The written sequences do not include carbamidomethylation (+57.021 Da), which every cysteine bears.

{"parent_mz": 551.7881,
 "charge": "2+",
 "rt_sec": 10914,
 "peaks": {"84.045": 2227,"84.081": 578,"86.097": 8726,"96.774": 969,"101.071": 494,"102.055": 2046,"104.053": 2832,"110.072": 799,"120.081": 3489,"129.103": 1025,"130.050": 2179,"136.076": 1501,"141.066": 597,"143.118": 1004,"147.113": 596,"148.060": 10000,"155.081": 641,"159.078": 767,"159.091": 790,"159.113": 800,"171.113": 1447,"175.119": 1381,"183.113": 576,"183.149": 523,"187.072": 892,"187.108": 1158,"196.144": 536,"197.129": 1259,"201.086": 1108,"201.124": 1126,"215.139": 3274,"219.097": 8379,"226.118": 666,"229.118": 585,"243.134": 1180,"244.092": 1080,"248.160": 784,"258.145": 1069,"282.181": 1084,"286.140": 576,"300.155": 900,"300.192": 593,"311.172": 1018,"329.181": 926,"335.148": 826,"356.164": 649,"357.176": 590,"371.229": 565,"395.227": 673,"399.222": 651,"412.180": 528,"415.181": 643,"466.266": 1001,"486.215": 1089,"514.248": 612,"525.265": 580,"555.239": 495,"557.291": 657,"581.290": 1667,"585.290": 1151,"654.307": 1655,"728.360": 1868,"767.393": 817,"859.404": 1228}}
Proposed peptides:
* ADGLEVLSVAE [0.99]
Modified residues: none; Chemical formula: C47H79N11O19; Monoisotopic mass: 1101.5554 Da; Neutral mass: 1101.562 Da
Peaks accounted for: {"84.045": "E-H2O immonium", "86.097": "L/I immonium", "102.055": "E immonium", "130.050": "y1-H2O", "143.118": "GL-CO internal", "148.060": "y1", "159.078": "a2", "159.113": "SV-CO internal", "171.113": "GL internal", "183.113": "LS-H2O internal", "187.072": "b2", "187.108": "SV internal", "201.086": "y2-H2O", "201.124": "LS internal", "215.139": "LE-CO internal", "219.097": "y2", "229.118": "EV internal", "243.134": "LE internal", "244.092": "b3", "258.145": "SVA internal", "282.181": "VLS-H2O internal", "286.140": "DGL internal", "300.155": "y3-H2O", "300.192": "VLS internal", "329.181": "a4", "357.176": "b4", "371.229": "LSVA internal", "399.222": "GLEV internal", "415.181": "DGLE internal", "486.215": "b5", "557.291": "a6", "585.290": "b6", "767.393": "b8-H2O"}

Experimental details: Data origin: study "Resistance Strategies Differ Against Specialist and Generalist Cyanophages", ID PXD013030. Conditions of this sample: organism: Synechococcus; treatment: cyanophage infection. Proteins were proteolysed with trypsin. For these measurements the instrument was Q Exactive and fragmentation was done by HCD.